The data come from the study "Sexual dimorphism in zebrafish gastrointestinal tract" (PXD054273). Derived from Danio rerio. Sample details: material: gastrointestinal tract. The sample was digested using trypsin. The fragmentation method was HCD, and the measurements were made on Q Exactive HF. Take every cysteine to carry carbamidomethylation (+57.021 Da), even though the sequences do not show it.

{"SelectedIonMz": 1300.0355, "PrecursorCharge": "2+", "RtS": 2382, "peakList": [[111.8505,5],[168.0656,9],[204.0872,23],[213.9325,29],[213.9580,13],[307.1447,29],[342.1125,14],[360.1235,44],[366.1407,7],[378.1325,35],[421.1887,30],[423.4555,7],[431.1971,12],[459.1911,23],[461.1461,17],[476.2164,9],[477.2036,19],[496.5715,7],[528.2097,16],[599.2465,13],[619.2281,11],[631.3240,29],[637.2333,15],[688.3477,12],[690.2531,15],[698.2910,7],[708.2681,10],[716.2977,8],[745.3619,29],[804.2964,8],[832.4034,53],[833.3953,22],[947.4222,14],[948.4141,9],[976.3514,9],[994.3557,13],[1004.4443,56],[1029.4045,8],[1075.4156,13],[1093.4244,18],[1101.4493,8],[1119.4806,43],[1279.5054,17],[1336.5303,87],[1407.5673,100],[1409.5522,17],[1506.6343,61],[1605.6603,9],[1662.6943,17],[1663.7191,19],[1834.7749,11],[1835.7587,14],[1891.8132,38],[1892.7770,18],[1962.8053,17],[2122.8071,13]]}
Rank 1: ETM[+15.9949]VCAGGDGVVAGCN[+0.9840]GDSGGPLNCK - 99%
PTMs: oxidation on M3 and deamidation on N16
Monoisotopic mass: 2598.0455 Da
Error: +4.2 ppm
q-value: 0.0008
Order not fixed by the main ion series: E1-M3, G8-D9, P22-L23, C25-K26
Annotation:
- y2, 307.14
- b3-18, 360.12
- b3, 378.13
- y3, 421.19
- b4-18, 459.19
- b4, 477.20
- b5-18, 619.23
- y5, 631.32
- b5, 637.23
- y6, 688.35
- b6-18, 690.25
- b6, 708.27
- y7, 745.36
- b8-18, 804.30
- y8, 832.40
- y9, 947.42
- b10-18, 976.35
- b10, 994.36
- y10, 1004.44
- b11-18, 1075.42
- b11, 1093.42
- y11-18, 1101.45
- y11, 1119.48
- y12, 1279.51
- y13, 1336.53
- y14, 1407.57
- y15, 1506.63
- y17, 1662.69
- y19, 1834.77
- y20, 1891.81
- y21, 1962.81